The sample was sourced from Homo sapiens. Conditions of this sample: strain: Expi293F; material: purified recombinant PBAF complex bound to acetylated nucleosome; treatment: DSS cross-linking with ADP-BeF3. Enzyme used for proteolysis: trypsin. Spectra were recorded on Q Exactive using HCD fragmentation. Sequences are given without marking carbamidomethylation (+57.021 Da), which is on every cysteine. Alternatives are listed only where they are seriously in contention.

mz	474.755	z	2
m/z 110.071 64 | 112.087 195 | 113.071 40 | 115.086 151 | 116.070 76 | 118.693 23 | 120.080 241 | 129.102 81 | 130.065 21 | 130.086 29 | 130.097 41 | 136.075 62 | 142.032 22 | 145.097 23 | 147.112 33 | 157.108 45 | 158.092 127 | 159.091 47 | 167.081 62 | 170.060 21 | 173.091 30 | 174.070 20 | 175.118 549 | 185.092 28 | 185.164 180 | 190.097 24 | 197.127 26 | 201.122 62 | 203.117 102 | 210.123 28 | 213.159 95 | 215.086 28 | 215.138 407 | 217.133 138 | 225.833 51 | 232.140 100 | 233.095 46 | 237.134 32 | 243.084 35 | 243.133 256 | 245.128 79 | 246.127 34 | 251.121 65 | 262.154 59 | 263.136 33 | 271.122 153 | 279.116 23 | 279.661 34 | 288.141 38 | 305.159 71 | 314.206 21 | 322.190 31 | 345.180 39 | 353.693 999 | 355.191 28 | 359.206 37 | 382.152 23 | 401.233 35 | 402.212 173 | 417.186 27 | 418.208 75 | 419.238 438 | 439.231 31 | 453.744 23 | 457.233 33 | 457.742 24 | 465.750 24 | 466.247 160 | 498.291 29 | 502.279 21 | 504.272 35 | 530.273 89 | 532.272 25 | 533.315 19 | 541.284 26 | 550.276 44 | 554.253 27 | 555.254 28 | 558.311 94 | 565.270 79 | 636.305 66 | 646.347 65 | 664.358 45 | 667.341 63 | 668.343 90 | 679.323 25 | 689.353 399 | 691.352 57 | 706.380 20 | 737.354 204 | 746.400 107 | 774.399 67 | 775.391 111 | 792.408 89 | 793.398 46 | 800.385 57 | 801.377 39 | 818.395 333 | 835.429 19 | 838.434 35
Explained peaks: 175.118 -> y1 +R, 322.190 -> y2 +F, 419.238 -> y3 +P, 706.380 -> y5 +MR, 353.693 -> y5(2+), 835.429 -> y6 +E, 243.133 -> b2 +LE, 530.273 -> b4 +MR, 774.399 -> b6 +PF, 157.108 -> y1-18, 158.092 -> y1-17, 305.159 -> y2-17, 402.212 -> y3-17, 558.311 -> y4-17, 279.661 -> y4-17(2+), 689.353 -> y5-17, 345.180 -> y5-17(2+), 818.395 -> y6-17, 215.138 -> a2, 502.279 -> a4, 746.400 -> a6, 465.750 -> parent-18(2+), 466.247 -> parent-17(2+), 217.133 -> internal-PF-28, 245.128 -> internal-PF, 112.087 -> immonium R-17, 120.080 -> immonium F
First choice: LEMRPFR, probability 0.95
Molecular formula: C42H69N13O10S
Calculated monoisotopic mass: 947.5011 Da
Cleavages seen: 5 of 6
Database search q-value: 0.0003
Protein: Actin-related protein 5 (ACTR5, Q9H9F9)
Peptide ends: one end was not made by the enzyme
Order taken from the database: M3-R4